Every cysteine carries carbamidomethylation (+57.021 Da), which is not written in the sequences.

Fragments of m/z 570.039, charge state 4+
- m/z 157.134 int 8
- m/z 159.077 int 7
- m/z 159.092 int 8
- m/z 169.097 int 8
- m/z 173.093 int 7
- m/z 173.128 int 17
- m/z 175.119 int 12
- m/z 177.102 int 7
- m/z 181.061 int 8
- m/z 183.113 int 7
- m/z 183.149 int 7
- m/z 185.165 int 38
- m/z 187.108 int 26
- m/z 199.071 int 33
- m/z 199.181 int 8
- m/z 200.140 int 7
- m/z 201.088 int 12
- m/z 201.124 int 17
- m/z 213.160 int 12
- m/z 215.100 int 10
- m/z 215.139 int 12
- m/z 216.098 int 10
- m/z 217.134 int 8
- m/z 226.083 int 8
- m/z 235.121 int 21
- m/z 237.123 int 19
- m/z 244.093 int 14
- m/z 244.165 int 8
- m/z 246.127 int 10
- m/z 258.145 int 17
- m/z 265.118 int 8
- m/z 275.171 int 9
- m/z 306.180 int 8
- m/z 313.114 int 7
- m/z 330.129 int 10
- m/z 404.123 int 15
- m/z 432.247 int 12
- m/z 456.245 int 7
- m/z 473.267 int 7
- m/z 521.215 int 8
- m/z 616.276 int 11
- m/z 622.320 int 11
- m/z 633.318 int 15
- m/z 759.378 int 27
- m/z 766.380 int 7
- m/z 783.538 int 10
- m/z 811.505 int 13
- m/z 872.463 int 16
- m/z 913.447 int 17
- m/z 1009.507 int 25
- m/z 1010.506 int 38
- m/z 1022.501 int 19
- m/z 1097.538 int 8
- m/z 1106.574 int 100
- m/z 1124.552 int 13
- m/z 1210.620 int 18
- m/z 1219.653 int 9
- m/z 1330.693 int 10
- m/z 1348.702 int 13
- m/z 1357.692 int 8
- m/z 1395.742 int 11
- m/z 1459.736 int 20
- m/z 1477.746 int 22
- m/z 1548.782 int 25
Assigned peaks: 275.17 [y2 +QK] | 622.32 [y5 +AFE] | 759.38 [y6 +H] | 872.46 [y7 +I] | 1106.57 [y9 +PH] | 1219.65 [y10 +L] | 1348.70 [y11 +E] | 1477.75 [y12 +E] | 1548.78 [y13 +A] | 213.16 [b2 +LV] | 456.25 [b4 +NE] | 616.28 [b5 +C] | 258.15 [y2-17] | 1330.69 [y11-18] | 1459.74 [y12-18] | 766.38 [y13-17^2] | 185.17 [a2] | 173.09 [int AE-28] | 201.09 [int AE] | 216.10 [int NE-28] | 226.08 [int NE-18] | 235.12 [int PH] | 244.09 [int NE] | 330.13 [int AEE] | 404.12 [int NEC]
Interpretation: LVNECLAEELPHIHAFEQK
How sure: confident, 99%
Intensity explained: 48%
Cleavages seen: 12 of 18
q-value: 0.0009
Source protein: BolA-like protein 2 (Bola2, Q8BGS2)
Taxon: Mus musculus

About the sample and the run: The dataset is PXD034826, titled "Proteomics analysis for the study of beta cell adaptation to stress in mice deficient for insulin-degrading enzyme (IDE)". Taxonomy: Mus musculus. The sample: strain: NOD; material: pancreatic islets. Proteins were digested with trypsin. Instrument of acquisition: timsTOF. Fragments with a clear isotope pattern were recalculated as singly charged ions.